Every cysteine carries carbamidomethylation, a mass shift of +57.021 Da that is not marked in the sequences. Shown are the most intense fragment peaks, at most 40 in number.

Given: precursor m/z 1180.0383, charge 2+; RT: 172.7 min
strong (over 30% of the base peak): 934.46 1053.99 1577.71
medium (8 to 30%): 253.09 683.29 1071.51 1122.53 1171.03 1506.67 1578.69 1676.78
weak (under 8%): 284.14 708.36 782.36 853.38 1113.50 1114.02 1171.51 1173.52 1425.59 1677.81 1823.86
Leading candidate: DHPWFVACQFHPEFTSTPR 99%
Chemical formula: C109H147N29O29S
Theoretical neutral mass: 2358.0640 Da
Precursor mass error: -0.8 ppm
Matched intensity: 91%
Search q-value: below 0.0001
Source protein: CTP synthase (pyrG, Q88MG1)
Protein positions: 504-522
Organism: Pseudomonas putida
Measured neutral mass: 2358.062 Da
Order not fixed by the main ion series: P3-W4, C8-F10, P12-E13, F14-R19
Identified fragments: 708.36 is y6 | 934.46 is y8 | 1071.51 is y9 | 1506.67 is y12 | 1577.71 is y13 | 1676.78 is y14 | 1823.86 is y15 | 1053.99 is y17++ | 1122.53 is y18++ | 253.09 is b2 | 683.29 is b5 | 782.36 is b6 | 853.38 is b7 | 1113.50 is y18-H2O++ | 1114.02 is y18-NH3++ | 1171.03 is p-H2O++ | 1171.51 is p-NH3++ | 284.14 is internal PW

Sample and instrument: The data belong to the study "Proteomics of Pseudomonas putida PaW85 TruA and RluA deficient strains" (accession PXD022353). Sample: Pseudomonas putida KT2440. Sample conditions: strain: PaW85 (KT2440 isogenic); material: whole cells; genotype: wild type; medium: M9 glucose + casamino acids; time: mid-log phase. Digestion: trypsin. Instrument | LTQ Orbitrap XL.